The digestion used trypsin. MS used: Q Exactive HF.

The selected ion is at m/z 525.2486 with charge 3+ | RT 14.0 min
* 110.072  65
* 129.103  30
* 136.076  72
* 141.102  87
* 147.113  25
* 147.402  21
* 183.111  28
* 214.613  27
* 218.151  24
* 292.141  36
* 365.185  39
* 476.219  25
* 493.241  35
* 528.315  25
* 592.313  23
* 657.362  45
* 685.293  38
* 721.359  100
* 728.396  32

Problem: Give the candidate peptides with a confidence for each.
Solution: GPHYETPAEVQM[+15.9949]AK, 0.99

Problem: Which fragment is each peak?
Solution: 721.359 -> y6, 136.076 -> immonium Y, 110.072 -> immonium H, 657.362 -> y6-CH4SO, 365.185 -> y3, 685.293 -> b6, 292.141 -> b3, 493.241 -> y4, 728.396 -> y7-CH4SO, 129.103 -> y1-H2O, 528.315 -> y5-CH4SO, 147.113 -> y1, 476.219 -> y4-NH3, 218.151 -> y2, 592.313 -> y5